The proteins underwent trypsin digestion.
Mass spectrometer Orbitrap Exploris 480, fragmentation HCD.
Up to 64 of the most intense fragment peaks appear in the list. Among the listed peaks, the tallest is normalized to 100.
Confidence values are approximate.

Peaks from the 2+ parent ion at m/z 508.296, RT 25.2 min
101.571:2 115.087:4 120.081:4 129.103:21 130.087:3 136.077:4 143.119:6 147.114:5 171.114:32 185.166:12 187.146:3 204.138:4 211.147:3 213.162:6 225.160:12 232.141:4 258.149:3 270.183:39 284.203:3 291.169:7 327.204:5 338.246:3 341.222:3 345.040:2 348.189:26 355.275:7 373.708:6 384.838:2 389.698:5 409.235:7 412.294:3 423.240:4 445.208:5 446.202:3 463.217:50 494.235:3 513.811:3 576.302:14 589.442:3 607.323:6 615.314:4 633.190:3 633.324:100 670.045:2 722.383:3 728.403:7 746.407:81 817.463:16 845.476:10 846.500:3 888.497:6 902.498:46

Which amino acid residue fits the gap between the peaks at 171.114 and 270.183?
Peak-to-peak difference 99.069; matches valine (V), residue mass 99.068.

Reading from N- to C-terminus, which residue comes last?
K = lysine.

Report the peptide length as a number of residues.
A total of 11 residues.

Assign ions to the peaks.
129.103 is y1-H2O | 130.087 is y1-NH3 | 143.119 is a2 | 147.114 is y1 | 171.114 is b2 | 185.166 is VL-CO internal | 204.138 is y2 | 213.162 is VL internal | 270.183 is b3 | 291.169 is y3 | 327.204 is GVLG internal | 348.189 is y4 | 373.708 is y8 2+ | 423.240 is y9 2+ | 445.208 is y5-H2O | 463.217 is y5 | 576.302 is y6 | 615.314 is y7-H2O | 633.324 is y7 | 728.403 is y8-H2O | 746.407 is y8 | 845.476 is y9 | 902.498 is y10

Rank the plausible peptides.
IGVLGLN[Deamidated]GSGK
Confidence in the match: 0.99